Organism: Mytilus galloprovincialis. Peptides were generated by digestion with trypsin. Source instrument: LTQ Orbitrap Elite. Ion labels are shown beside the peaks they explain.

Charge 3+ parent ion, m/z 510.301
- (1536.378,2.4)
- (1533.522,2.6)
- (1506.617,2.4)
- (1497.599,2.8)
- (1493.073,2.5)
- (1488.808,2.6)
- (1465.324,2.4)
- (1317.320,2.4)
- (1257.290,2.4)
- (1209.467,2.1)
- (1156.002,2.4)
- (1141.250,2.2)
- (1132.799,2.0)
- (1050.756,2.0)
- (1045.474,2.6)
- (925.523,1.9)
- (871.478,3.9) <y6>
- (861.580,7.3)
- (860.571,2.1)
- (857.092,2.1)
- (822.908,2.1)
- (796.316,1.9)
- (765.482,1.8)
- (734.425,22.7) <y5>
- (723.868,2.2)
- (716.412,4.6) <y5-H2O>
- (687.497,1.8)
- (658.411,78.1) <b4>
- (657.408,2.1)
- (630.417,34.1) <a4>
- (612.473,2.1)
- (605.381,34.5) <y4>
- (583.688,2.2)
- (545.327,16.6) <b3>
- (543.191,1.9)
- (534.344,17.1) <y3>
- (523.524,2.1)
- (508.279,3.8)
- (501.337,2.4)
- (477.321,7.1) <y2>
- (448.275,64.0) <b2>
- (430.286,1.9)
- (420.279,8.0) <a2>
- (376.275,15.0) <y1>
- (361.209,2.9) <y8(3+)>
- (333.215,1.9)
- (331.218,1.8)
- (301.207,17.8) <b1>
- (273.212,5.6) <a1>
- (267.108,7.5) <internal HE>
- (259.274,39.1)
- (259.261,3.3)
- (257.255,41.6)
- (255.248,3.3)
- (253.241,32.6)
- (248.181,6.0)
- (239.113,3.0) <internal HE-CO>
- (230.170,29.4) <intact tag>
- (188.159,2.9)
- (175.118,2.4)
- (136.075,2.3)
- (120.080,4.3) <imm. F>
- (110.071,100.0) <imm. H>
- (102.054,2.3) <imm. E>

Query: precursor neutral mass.
1527.881 Da; that is (m/z − 1.00728) times 3.

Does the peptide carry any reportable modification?
Yes, specifically a TMT 6/10/11-plex tag on the N-terminus and a TMT 6/10/11-plex tag on K10.

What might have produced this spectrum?
[+229.1629]-AFPLHEAGTK[+229.1629]
Match confidence: very high, 99%